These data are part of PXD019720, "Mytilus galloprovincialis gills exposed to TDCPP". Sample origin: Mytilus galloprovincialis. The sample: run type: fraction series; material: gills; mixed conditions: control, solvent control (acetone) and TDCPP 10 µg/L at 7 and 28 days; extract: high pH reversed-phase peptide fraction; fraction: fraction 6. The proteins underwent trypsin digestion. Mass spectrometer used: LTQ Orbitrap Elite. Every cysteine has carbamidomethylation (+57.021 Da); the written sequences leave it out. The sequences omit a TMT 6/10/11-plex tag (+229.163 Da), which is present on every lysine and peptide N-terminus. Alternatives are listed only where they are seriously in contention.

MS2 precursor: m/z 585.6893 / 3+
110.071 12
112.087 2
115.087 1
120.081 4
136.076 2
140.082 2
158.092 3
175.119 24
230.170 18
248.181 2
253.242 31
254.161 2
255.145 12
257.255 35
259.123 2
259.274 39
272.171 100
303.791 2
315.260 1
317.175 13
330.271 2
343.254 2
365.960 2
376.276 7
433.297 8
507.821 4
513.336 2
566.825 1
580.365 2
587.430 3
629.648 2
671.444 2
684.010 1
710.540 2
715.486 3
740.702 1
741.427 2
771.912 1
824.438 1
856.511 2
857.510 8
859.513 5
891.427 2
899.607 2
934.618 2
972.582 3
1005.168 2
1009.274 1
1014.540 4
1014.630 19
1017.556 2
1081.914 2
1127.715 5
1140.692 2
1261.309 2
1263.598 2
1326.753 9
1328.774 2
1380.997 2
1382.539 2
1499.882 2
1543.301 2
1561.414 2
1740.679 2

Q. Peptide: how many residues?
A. 12 amino acid residues.

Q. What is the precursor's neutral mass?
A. 1754.046 Da, calculated as (m/z − 1.00728) × 3.

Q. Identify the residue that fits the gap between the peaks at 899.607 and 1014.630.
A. Observed difference: 115.023. Matching residue: aspartate (D). Residue mass: 115.027.

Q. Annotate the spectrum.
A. imm. R-NH3 112.09, y1-NH3 158.09, y1 175.12, intact tag 230.17, y2-H2O 254.16, y2-NH3 255.15, y2 272.17, b5++ 507.82, b1 587.43, b2 715.49, y7 741.43, b4 899.61, b5 1014.63, b6 1127.72

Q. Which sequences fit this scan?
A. KQIADLIGADPR, 0.99

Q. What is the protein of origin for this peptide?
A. Cysteine desulfurase (MGAL_10B085461, A0A8B6GZT3), residues 110 to 121.

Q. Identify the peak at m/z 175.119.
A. The ion y1 gives the peak at m/z 175.119; it corresponds to the last residue (R), charge 1+.

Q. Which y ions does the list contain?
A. y1, y2 and y7.

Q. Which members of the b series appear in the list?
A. b1, b2, b4, b5 and b6.